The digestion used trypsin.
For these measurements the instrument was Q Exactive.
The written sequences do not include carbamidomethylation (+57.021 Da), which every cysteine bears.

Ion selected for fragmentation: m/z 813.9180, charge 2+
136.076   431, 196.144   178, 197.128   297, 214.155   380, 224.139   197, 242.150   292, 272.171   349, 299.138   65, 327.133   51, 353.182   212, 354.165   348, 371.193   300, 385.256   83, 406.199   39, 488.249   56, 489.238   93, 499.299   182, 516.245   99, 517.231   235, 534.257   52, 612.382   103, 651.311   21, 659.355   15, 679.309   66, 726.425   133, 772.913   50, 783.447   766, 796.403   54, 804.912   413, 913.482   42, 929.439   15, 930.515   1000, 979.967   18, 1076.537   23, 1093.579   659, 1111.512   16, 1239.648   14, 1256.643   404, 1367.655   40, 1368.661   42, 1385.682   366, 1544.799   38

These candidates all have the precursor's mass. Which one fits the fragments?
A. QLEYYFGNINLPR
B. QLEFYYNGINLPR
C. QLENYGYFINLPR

(A)
The b and y ion matches total 13 for A, 9 for B and 8 for C.

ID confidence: 99%
Peaks accounted for: 136.08 imm Y, 214.16 a2, 224.14 b2-H2O, 242.15 b2, 272.17 y2, 299.14 internal-YY-CO, 327.13 internal-YY, 353.18 b3-H2O, 354.17 b3-NH3, 371.19 b3, 385.26 y3, 406.20 internal-LEY, 499.30 y4, 516.25 b4-H2O, 517.23 b4-NH3, 534.26 b4, 612.38 y5, 679.31 b5-H2O, 726.43 y6, 783.45 y7, 804.91 parent-H2O^2, 913.48 y8-NH3, 930.52 y8, 1093.58 y9, 1111.51 b9-NH3, 1256.64 y10, 1368.66 y11-NH3, 1385.68 y11